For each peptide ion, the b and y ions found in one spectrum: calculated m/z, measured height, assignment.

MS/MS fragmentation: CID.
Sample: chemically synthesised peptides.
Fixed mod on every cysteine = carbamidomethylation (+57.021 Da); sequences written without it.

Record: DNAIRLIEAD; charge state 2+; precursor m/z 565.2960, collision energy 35
205.082 (14) = y2
230.077 (7) = b2
301.114 (11) = b3
334.124 (28) = y3
342.195 (1) = b6(2+)
398.737 (4) = b7(2+)
414.198 (8) = b4
415.243 (3) = y7(2+)
447.209 (9) = y4
450.761 (26) = y8(2+)
463.259 (15) = b8(2+)
498.777 (70) = b9(2+)
507.783 (11) = y9(2+)
570.299 (3) = b5
683.383 (15) = b6
716.394 (22) = y6
796.468 (100) = b7
829.478 (12) = y7
900.515 (9) = y8
925.510 (60) = b8
996.547 (5) = b9

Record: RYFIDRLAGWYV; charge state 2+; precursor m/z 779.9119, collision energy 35
281.150 (3) = y2
426.230 (6) = b6(2+)
467.240 (2) = b3
482.772 (3) = b7(2+)
518.290 (6) = b8(2+)
546.795 (6) = y9(2+)
580.324 (5) = b4
595.287 (3) = y5
639.841 (17) = b10(2+)
695.351 (91) = b5
708.372 (3) = y6
721.372 (41) = b11(2+)
851.452 (3) = b6
864.473 (100) = y7
979.500 (5) = y8
1092.584 (3) = y9
1239.652 (6) = y10
1402.715 (14) = y11

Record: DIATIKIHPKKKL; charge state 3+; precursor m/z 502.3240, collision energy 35
229.118 (7) = b2
260.197 (2) = y2
300.155 (2) = b3
307.223 (8) = y5(2+)
388.292 (2) = y3
401.203 (1) = b4
432.295 (4) = y7(2+)
446.766 (15) = b8(2+)
496.342 (10) = y8(2+)
552.884 (8) = y9(2+)
603.408 (23) = y10(2+)
613.440 (5) = y5
623.388 (4) = b11(2+)
638.927 (100) = y11(2+)
687.435 (8) = b12(2+)
892.525 (3) = b8

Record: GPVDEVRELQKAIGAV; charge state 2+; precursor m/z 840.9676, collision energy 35
359.229 (3) = y4
369.177 (4) = b4
430.266 (2) = y5
441.719 (14) = b8(2+)
498.219 (5) = b5
542.827 (2) = y10(2+)
558.361 (9) = y6
562.291 (5) = b10(2+)
592.362 (2) = y11(2+)
597.288 (7) = b6
626.338 (10) = b11(2+)
656.883 (25) = y12(2+)
661.857 (96) = b12(2+)
686.420 (5) = y7
714.396 (3) = y13(2+)
718.399 (100) = b13(2+)
746.910 (20) = b14(2+)
753.389 (18) = b7
763.930 (3) = y14(2+)
782.428 (41) = b15(2+)
799.504 (5) = y8
812.457 (23) = y15(2+)
882.432 (9) = b8
928.546 (1) = y9
995.516 (34) = b9
1084.647 (9) = y10
1123.574 (69) = b10
1183.716 (7) = y11
1251.669 (20) = b11
1312.758 (2) = y12
1322.706 (9) = b12

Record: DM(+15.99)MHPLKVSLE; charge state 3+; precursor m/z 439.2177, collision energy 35
148.060 (38) = y1
261.145 (13) = y2
263.070 (16) = b2
266.088 (3) = b4(2+)
348.177 (3) = y3
371.157 (2) = b6(2+)
393.242 (98) = y7(2+)
394.110 (48) = b3
461.771 (36) = y8(2+)
484.738 (5) = b8(2+)
527.292 (100) = y9(2+)
528.254 (67) = b9(2+)
531.169 (33) = b4
575.340 (13) = y5
584.796 (36) = b10(2+)
600.809 (21) = y10(2+)
688.424 (3) = y6
741.306 (5) = b6
785.477 (34) = y7